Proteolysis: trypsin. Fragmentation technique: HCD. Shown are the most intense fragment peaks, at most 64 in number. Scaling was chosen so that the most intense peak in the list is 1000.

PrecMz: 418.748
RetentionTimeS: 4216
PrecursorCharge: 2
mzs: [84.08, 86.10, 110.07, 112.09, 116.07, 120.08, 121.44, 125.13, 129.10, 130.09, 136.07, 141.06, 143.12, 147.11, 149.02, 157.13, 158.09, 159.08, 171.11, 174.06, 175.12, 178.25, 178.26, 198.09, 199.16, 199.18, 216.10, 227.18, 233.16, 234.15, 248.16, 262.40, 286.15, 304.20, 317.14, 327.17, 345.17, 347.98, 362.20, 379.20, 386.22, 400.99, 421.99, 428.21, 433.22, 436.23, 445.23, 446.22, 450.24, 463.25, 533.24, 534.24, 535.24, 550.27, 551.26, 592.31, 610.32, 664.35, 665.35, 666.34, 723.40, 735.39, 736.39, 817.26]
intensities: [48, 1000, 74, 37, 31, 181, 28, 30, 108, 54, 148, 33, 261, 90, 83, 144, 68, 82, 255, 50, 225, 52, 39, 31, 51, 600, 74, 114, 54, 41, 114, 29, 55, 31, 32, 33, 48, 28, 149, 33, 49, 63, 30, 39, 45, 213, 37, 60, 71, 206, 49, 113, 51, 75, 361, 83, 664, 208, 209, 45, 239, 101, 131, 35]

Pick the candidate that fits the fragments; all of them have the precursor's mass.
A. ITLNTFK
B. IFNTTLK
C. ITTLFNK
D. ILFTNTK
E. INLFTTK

Answer: D
Ion matches (b and y): 3 for A, 3 for B, 3 for C, 7 for D and 4 for E.

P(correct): 0.99
Peak identities:
mz,ion
84.08,immonium K-NH3
86.10,immonium L/I
120.08,immonium F
129.10,y1-H2O
130.09,y1-NH3
147.11,y1
198.09,internal-TN-H2O
199.18,a2
216.10,internal-TN
227.18,b2
248.16,y2
317.14,internal-TNT
362.20,y3
446.22,y4-NH3
463.25,y4
592.31,y5-H2O
610.32,y5
723.40,y6